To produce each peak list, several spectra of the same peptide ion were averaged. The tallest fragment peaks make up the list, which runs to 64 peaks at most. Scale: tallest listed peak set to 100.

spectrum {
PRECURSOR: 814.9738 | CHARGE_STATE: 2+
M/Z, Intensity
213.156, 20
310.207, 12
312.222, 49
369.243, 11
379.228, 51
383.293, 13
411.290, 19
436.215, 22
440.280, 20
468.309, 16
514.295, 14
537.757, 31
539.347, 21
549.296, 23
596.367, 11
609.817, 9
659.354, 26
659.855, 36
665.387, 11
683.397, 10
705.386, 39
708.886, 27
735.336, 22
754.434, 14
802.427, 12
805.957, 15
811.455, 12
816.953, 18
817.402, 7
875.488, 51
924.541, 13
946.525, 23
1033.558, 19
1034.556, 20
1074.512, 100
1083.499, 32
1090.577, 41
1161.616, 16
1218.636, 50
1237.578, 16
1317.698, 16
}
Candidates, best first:
- IVVVGAGSAGIGVLSMAK: 99%
Theoretical neutral mass: 1627.9331 Da
Share of listed intensity explained: 65%
Bonds covered: 12 of 17
Peak identities: 875.488 is y(9) | 1218.636 is y(14) | 312.222 is b(3) | 1090.577 is y(12) | 705.386 is y(7) | 659.855 is y(15)²⁺ iso1 | 708.886 is y(16)²⁺ | 659.354 is y(15)²⁺ | 946.525 is y(10) | 549.296 is y(5) | 436.215 is y(4) | 539.347 is b(6) | 213.156 is b(2) | 1034.556 is y(11) iso1 | 411.290 is b(4) | 1033.558 is y(11) | 1161.616 is y(13) | 1317.698 is y(15) | 468.309 is b(5) | 805.957 is parent-H2O²⁺ | 754.434 is b(9) | 383.293 is a(4) | 924.541 is b(11) | 811.455 is b(10) | 596.367 is b(7) | 665.387 is b(8)-H2O | 683.397 is b(8) | 609.817 is y(14)²⁺

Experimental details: Material from Zea mays was analysed. Peptide fragmentation: CID.